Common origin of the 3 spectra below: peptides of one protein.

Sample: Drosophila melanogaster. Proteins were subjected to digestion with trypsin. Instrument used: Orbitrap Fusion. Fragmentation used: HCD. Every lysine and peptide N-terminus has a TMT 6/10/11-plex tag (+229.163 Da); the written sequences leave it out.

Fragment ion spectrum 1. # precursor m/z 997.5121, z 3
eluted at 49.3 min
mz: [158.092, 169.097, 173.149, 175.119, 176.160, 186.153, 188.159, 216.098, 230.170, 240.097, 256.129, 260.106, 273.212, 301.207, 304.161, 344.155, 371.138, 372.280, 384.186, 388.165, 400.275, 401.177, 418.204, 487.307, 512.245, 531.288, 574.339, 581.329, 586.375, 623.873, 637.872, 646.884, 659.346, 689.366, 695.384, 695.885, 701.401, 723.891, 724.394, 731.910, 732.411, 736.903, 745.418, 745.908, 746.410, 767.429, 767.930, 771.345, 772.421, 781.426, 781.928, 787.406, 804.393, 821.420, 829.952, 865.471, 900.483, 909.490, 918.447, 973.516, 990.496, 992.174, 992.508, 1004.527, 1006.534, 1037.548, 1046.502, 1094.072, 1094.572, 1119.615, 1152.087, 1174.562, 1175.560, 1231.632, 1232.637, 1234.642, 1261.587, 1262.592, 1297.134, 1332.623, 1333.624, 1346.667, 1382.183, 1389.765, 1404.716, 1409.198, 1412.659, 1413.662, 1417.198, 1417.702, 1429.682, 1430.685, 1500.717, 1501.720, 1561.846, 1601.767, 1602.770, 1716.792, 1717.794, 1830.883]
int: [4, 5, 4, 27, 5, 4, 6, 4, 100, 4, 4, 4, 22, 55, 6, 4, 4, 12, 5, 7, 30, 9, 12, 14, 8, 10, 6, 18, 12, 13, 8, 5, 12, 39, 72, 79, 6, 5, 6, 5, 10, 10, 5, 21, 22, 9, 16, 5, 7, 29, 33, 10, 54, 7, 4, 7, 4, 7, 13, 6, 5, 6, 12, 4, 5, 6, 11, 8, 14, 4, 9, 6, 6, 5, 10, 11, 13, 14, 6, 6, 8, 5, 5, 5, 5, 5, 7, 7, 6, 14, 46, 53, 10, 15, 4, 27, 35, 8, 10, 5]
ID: AVSSDDKIDTAPASQQMQQLNER
Match confidence: confident, 99%
Peak labels:
175.119: y1
304.161: y2
418.204: y3
531.288: y4
659.346: y5
787.406: y6
918.447: y7
1046.502: y8
1174.562: y9
1261.587: y10
1332.623: y11
1429.682: y12
1500.717: y13
1601.767: y14
1716.792: y15
1094.072: y17(2+)
301.207: b1
400.275: b2
487.307: b3
574.339: b4
689.366: b5
804.393: b6
581.329: b7(2+)
637.872: b8(2+)
1389.765: b9
695.384: b9(2+)
745.908: b10(2+)
1561.846: b11
781.426: b11(2+)
829.952: b12(2+)
865.471: b13(2+)
158.092: y1-NH3
401.177: y3-NH3
1412.659: y12-NH3
736.903: b10-H2O(2+)
772.421: b11-H2O(2+)
273.212: a1
372.280: a2
169.097: internal AP
216.098: internal SQ
256.129: internal PAS
260.106: internal QM
344.155: internal SQQ
384.186: internal PASQ
388.165: internal QQM
512.245: internal PASQQ
586.375: internal DKI
701.401: internal DDKI
230.170: intact tag
695.885: b9(2+) isotope
746.410: b10(2+) isotope
781.928: b11(2+) isotope
1094.572: y17(2+) isotope
1175.560: y9 isotope
1262.592: y10 isotope
1333.624: y11 isotope
1413.662: y12-NH3 isotope
1430.685: y12 isotope
1501.720: y13 isotope
1602.770: y14 isotope
1717.794: y15 isotope

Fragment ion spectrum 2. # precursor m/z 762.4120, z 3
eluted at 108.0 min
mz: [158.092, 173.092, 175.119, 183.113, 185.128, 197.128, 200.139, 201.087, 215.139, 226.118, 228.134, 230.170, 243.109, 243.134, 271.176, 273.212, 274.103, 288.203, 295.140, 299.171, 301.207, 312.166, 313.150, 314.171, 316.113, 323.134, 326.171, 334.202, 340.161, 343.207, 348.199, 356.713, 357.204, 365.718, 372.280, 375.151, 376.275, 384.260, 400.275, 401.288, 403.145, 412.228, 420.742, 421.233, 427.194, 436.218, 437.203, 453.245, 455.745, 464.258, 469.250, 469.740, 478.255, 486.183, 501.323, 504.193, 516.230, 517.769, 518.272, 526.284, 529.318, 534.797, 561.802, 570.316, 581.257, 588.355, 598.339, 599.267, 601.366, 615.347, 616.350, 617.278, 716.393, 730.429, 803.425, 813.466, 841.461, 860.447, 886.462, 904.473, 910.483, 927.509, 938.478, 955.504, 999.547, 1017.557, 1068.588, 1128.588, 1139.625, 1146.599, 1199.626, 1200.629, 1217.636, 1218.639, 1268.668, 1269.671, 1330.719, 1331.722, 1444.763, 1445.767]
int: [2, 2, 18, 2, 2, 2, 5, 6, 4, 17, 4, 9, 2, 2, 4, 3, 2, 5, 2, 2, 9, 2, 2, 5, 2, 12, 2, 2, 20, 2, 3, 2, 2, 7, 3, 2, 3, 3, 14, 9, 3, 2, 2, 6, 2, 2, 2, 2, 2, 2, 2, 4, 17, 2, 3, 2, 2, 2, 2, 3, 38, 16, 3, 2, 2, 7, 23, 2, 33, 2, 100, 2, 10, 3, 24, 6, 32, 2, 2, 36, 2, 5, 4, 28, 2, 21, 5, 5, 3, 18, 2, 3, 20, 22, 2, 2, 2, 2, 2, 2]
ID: AVESPQNLAELTSDAELLR
Match confidence: confident, 99%
Peak labels:
175.119: y1
288.203: y2
401.288: y3
601.366: y5
716.393: y6
803.425: y7
904.473: y8
1017.557: y9
1146.599: y10
1217.636: y11
1330.719: y12
1444.763: y13
301.207: b1
400.275: b2
529.318: b3
616.350: b4
841.461: b6
955.504: b7
1068.588: b8
1139.625: b9
1268.668: b10
158.092: y1-NH3
271.176: y2-NH3
384.260: y3-NH3
886.462: y8-H2O
999.547: y9-H2O
1128.588: y10-H2O
1199.626: y11-H2O
598.339: b4-H2O
938.478: b7-NH3
273.212: a1
372.280: a2
501.323: a3
588.355: a4
813.466: a6
927.509: a7
173.092: internal AE-CO
185.128: internal LA
197.128: internal LT-H2O
200.139: internal NL-CO
201.087: internal AE
215.139: internal LT
226.118: internal PQ
228.134: internal NL
243.109: internal QN
243.134: internal EL
274.103: internal SDA
295.140: internal SPQ-H2O
299.171: internal NLA
313.150: internal SPQ
314.171: internal LAE
316.113: internal DAE
340.161: internal PQN
375.151: internal TSDA
403.145: internal SDAE
427.194: internal SPQN
453.245: internal PQNL
230.170: intact tag
1200.629: y11-H2O isotope
1218.639: y11 isotope
1269.671: b10 isotope
1331.722: y12 isotope
1445.767: y13 isotope

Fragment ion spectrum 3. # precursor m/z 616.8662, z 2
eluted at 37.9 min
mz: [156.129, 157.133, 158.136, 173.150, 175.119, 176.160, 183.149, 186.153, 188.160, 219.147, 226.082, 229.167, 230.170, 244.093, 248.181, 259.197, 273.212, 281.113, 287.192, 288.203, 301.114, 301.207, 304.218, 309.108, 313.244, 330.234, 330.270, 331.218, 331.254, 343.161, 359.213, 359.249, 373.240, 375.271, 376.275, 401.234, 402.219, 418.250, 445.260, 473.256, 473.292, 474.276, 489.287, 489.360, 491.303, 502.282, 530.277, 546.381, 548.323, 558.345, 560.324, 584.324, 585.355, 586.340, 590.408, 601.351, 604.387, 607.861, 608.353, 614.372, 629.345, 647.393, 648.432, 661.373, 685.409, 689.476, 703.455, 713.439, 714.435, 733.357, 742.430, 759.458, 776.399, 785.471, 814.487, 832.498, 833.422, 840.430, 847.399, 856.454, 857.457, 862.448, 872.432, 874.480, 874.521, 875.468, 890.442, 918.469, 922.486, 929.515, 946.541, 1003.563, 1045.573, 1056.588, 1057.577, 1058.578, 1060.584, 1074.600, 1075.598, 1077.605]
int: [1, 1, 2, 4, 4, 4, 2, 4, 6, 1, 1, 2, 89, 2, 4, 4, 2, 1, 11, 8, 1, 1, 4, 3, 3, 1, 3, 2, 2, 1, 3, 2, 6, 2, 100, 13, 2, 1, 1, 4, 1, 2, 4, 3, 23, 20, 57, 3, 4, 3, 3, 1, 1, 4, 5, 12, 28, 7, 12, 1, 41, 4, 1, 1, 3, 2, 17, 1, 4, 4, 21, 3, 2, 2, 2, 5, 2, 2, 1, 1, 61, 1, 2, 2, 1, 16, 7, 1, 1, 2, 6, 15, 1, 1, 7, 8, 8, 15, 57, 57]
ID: GNEVLDK
Match confidence: probable, 95%
Peak labels:
376.275: y1
491.303: y2
604.387: y3
703.455: y4
832.498: y5
946.541: y6
287.192: b1
401.234: b2
530.277: b3
629.345: b4
742.430: b5
857.457: b6
359.249: y1-NH3
473.292: y2-H2O
474.276: y2-NH3
814.487: y5-H2O
929.515: y6-NH3
840.430: b6-NH3
259.197: a1
373.240: a2
502.282: a3
601.351: a4
714.435: a5
607.861: precursor-H2O(2+)
608.353: precursor-NH3(2+)
226.082: internal NE-H2O
244.093: internal NE
343.161: internal NEV
230.170: intact tag

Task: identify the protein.
Muscle-specific protein 300 kDa (Msp300, M9MRD1).